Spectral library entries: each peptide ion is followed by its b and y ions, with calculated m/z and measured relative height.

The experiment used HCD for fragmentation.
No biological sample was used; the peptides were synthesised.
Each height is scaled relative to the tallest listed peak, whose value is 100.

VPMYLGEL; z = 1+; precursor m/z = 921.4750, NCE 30
822.407,36% y7+
790.380,28% b7+
661.338,16% b6+
604.316,42% b5+
594.313,13% y5+
491.232,100% b4+
431.250,9% y4+
328.169,65% b3+
318.166,12% y3+
261.145,4% y2+
197.128,46% b2+

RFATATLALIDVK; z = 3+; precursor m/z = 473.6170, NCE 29
945.552,3% b9+
872.545,5% y8+
832.468,22% b8+
771.497,22% y7+
761.430,32% b7+
658.413,100% y6+
648.346,83% b6+
587.376,65% y5+
547.299,48% b5+
476.262,13% b4+
474.292,59% y4+
473.279,8% b9++
436.776,1% y8++
416.737,7% b8++
386.252,4% y7++
381.219,6% b7++
375.214,5% b3+
361.208,21% y3+
329.710,4% y6++
324.677,8% b6++
294.192,6% y5++
246.181,43% y2+
147.113,12% y1+

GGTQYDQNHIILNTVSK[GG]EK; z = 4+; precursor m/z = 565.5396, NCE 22
1227.575,1% b11+
805.441,2% y6+
778.379,27% b14++
727.855,10% b13++
715.703,2% y17+++
704.394,10% y5+
670.833,5% b12++
639.334,6% y15+++
614.291,3% b11++
605.325,100% y4+
584.979,2% y14+++
557.749,1% b10++
518.293,6% y3+
403.224,3% y6++
352.701,4% y5++
344.156,2% b4+
303.166,6% y4++
276.155,2% y2+
216.098,4% b3+
147.113,2% y1+
115.050,2% b2+

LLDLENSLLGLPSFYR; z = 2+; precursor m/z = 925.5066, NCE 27
1623.838,7% y14+
1508.811,4% y13+
1395.727,18% y12+
1266.684,26% y11+
1181.678,6% b11+
1152.641,26% y10+
1068.594,6% b10+
1065.609,22% y9+
1011.572,3% b9+
952.525,57% y8+
898.488,12% b8+
839.441,78% y7+
785.404,10% b7+
782.420,12% y6+
754.909,2% y13++
698.372,4% b6+
669.336,100% y5+
584.329,8% b5+
572.283,2% y4+
455.286,7% b4+
342.202,28% b3+
338.182,3% y2+
227.175,8% b2+
175.119,6% y1+

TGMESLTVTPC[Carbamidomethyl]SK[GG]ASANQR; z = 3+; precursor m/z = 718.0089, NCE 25
1432.696,2% y12+
1333.628,10% y11+
1232.580,33% y10+
1135.527,3% y9+
1025.986,4% y18++
997.475,4% y17++
975.497,7% y8+
931.955,21% y16++
920.439,3% b9+
888.465,5% y7+
867.434,33% y15++
823.918,19% y14++
819.392,3% b8+
767.376,39% y13++
720.323,4% b7+
716.852,11% y12++
667.318,57% y11++
646.327,17% y6+
619.276,5% b6+
616.794,100% y10++
575.290,15% y5+
568.267,5% y9++
506.192,4% b5+
488.258,9% y4+
444.736,2% y7++
419.159,13% b4+
417.220,3% y3+
303.178,2% y2+
290.117,10% b3+
175.119,2% y1+
159.076,5% b2+

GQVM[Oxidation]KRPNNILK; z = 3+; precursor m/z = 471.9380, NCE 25
698.420,5% y6+
634.351,41% b11++
614.863,100% y10++
577.809,38% b10++
565.329,35% y9++
560.286,2% b5+
521.267,28% b9++
491.811,13% y8++
464.245,1% b8++
432.191,2% b4+
427.764,6% y7++
358.697,6% b6++
285.156,8% b3+
260.197,8% y2+
186.087,50% b2+
147.113,37% y1+

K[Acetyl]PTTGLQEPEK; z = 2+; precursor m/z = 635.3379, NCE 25
1123.563,17% b10+
1099.563,90% y10+
1002.510,100% y9+
994.520,3% b9+
901.463,47% y8+
897.468,46% b8+
800.415,73% y7+
768.425,14% b7+
743.393,10% y6+
640.366,13% b6+
630.309,20% y5+
550.285,92% y10++
527.282,6% b5+
502.251,18% y4+
501.759,9% y9++
470.261,26% b4+
449.237,2% b8++
373.208,81% y3+
369.213,32% b3+
276.155,4% y2+
268.166,89% b2+
147.113,15% y1+

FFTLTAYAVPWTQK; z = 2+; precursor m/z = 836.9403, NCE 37
1164.605,3% y10+
1063.557,4% y9+
992.520,5% y8+
829.457,5% y7+
758.420,9% y6+
659.351,100% y5+
562.298,9% y4+
396.192,15% b3+
376.219,35% y3+
295.144,29% b2+
275.171,9% y2+
147.113,5% y1+

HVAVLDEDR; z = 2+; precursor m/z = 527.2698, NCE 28
916.473,22% y8+
879.421,2% b8+
817.405,100% y7+
764.394,3% b7+
746.368,12% y6+
647.299,10% y5+
635.351,4% b6+
534.215,4% y4+
520.324,2% b5+
419.188,8% y3+
407.240,6% b4+
308.172,6% b3+
290.146,6% y2+
237.135,57% b2+
175.119,7% y1+